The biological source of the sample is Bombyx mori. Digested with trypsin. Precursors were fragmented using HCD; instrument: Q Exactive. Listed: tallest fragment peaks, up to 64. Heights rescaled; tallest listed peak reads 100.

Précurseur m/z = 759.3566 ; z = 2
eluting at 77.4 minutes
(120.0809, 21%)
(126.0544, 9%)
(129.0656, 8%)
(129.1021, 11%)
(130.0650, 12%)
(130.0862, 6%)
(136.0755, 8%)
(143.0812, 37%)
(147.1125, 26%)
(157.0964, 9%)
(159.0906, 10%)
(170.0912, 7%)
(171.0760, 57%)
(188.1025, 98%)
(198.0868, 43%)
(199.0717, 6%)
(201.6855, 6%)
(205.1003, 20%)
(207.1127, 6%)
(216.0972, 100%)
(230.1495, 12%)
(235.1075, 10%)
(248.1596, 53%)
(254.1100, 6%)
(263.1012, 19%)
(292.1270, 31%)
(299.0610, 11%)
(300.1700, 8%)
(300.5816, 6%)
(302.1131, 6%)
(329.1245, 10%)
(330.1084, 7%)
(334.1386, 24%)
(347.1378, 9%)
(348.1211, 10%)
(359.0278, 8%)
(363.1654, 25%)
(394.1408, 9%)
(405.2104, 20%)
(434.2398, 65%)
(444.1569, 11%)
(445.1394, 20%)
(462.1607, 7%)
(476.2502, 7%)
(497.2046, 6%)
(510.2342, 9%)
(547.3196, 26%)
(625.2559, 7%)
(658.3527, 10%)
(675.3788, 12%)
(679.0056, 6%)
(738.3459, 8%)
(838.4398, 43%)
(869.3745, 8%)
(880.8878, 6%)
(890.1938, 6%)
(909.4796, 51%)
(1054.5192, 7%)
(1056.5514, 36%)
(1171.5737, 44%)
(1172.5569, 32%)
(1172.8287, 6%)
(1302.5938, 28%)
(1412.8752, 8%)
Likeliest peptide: NTMDFAYQLWTK (confident, 99%)
Mods: none
Monoisotopic mass: 1516.7021 Da
Precursor error: -2.2 ppm
Intensity explained: 74%
Backbone bonds with an ion: 10 of 11
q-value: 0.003
Explained peaks:
(120.0809, 21%) immonium F
(126.0544, 9%) n/a
(129.0656, 8%) n/a
(129.1021, 11%) y1-H2O
(130.0650, 12%) n/a
(130.0862, 6%) y1-NH3
(136.0755, 8%) immonium Y
(143.0812, 37%) n/a
(147.1125, 26%) y1
(157.0964, 9%) n/a
(159.0906, 10%) immonium W
(170.0912, 7%) n/a
(171.0760, 57%) n/a
(188.1025, 98%) a2
(198.0868, 43%) b2-H2O
(199.0717, 6%) b2-NH3
(201.6855, 6%) n/a
(205.1003, 20%) n/a
(207.1127, 6%) internal AY-CO
(216.0972, 100%) b2
(230.1495, 12%) y2-H2O
(235.1075, 10%) internal AY
(248.1596, 53%) y2
(254.1100, 6%) n/a
(263.1012, 19%) internal DF
(292.1270, 31%) internal YQ
(299.0610, 11%) n/a
(300.1700, 8%) internal LW
(300.5816, 6%) n/a
(302.1131, 6%) n/a
(329.1245, 10%) b3-H2O
(330.1084, 7%) b3-NH3
(334.1386, 24%) internal DFA
(347.1378, 9%) b3
(348.1211, 10%) internal TMD
(359.0278, 8%) n/a
(363.1654, 25%) internal AYQ
(394.1408, 9%) internal MDF
(405.2104, 20%) internal YQL
(434.2398, 65%) y3
(444.1569, 11%) b4-H2O
(445.1394, 20%) b4-NH3
(462.1607, 7%) b4
(476.2502, 7%) internal AYQL
(497.2046, 6%) internal DFAY
(510.2342, 9%) internal FAYQ
(547.3196, 26%) y4
(625.2559, 7%) n/a
(658.3527, 10%) y5-NH3
(675.3788, 12%) y5
(679.0056, 6%) n/a
(738.3459, 8%) n/a
(838.4398, 43%) y6
(869.3745, 8%) n/a
(880.8878, 6%) n/a
(890.1938, 6%) n/a
(909.4796, 51%) y7
(1054.5192, 7%) n/a
(1056.5514, 36%) y8
(1171.5737, 44%) y9
(1172.5569, 32%) n/a
(1172.8287, 6%) n/a
(1302.5938, 28%) n/a
(1412.8752, 8%) n/a